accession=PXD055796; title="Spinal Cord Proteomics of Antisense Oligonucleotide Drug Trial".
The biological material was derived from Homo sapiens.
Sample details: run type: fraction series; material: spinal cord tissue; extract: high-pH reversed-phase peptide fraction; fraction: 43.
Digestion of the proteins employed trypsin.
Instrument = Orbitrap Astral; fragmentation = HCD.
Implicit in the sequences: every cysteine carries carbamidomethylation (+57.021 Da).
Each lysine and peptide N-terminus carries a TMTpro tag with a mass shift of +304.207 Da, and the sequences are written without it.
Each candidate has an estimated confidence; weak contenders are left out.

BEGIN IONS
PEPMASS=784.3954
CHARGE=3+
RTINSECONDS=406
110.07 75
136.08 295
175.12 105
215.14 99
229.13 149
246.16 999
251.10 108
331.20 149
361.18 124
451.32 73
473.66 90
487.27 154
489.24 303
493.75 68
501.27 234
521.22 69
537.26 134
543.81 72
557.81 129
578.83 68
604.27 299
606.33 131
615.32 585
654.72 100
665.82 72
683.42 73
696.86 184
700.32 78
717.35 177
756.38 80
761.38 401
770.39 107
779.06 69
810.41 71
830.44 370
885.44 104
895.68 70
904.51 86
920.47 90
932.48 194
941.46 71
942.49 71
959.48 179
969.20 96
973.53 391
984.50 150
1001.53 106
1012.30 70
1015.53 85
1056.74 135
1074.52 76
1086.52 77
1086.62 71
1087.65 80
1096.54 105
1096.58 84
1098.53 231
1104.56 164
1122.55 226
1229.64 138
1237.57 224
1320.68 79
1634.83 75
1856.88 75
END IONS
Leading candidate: RAEDGS[Dehydrated]VIDYELIDQDAR
P(correct): 45%
Next best: RAED[Dehydrated]GSVIDYELIDQDAR (35%); something unlisted (20%)
Neutral mass: 2350.164 Da
Ion assignments (top candidate): 175.12 [y1] | 246.16 [y2] | 361.18 [y3] | 489.24 [y4] | 604.27 [y5] | 717.35 [y6] | 830.44 [y7] | 959.48 [y8] | 1122.55 [y9] | 1237.57 [y10] | 331.20 [b3^2] | 1001.53 [b7] | 501.27 [b7^2] | 557.81 [b8^2] | 1229.64 [b9] | 615.32 [b9^2] | 696.86 [b10^2] | 761.38 [b11^2] | 1634.83 [b12] | 229.13 [y2-17] | 700.32 [y6-17] | 941.46 [y8-18] | 885.44 [b6-17] | 984.50 [b7-17] | 606.33 [b9-18^2] | 973.53 [a7] | 521.22 [IDYE internal] | 136.08 [imm. Y]